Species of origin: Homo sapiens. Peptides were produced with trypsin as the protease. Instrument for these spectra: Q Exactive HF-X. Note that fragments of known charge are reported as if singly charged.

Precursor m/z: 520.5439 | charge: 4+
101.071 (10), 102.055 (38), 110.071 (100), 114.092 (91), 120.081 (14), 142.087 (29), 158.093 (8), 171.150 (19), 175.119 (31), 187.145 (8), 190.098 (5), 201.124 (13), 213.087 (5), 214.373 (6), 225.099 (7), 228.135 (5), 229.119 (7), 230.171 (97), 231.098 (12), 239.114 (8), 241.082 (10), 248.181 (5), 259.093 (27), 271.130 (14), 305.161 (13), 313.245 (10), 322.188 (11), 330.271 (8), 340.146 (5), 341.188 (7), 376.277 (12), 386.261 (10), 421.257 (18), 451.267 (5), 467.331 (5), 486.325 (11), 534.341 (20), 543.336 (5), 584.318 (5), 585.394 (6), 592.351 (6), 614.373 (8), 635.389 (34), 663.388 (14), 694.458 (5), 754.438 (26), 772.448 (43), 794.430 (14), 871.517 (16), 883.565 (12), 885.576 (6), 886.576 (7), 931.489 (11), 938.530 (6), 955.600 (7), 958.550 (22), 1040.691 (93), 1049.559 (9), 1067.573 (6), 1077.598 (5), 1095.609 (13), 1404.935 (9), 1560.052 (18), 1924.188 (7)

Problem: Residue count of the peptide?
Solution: It contains 15 residues.

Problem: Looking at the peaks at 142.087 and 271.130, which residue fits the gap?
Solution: Subtraction gives 129.043, which matches the residue mass of glutamate (E) (129.043).

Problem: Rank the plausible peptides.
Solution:
#1 [Acetyl]-VEEVQK[TMT6plex]HSVHTLVFR | 0.99

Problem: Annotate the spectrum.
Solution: 101.071 [imm. Q] | 102.055 [imm. E] | 110.071 [imm. H] | 114.092 [a1] | 120.081 [imm. F] | 142.087 [b1] | 158.093 [y1-NH3] | 175.119 [y1] | 201.124 [int. EV-CO] | 225.099 [int. HS] | 228.135 [int. VQ] | 229.119 [int. EV] | 230.171 [intact tag] | 231.098 [int. EE-CO] | 239.114 [int. HT] | 241.082 [int. EE-H2O] | 259.093 [int. EE] | 271.130 [b2] | 305.161 [y2-NH3] | 322.188 [y2] | 421.257 [y3] | 451.267 [int. VHTL] | 486.325 [int. QK[TMT6plex]] | 534.341 [y4] | 585.394 [int. VQK[TMT6plex]] | 635.389 [y5] | 754.438 [y6-H2O] | 772.448 [y6] | 871.517 [y7] | 958.550 [y8] | 1077.598 [y9-H2O] | 1095.609 [y9]

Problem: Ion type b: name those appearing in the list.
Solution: b1 and b2.

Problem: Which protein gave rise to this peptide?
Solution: Pleiotropic regulator 1 (PLRG1, O43660), residues 2 to 16.

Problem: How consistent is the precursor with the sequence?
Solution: Using the theoretical m/z of 520.5442, one obtains an error of -0.5 ppm.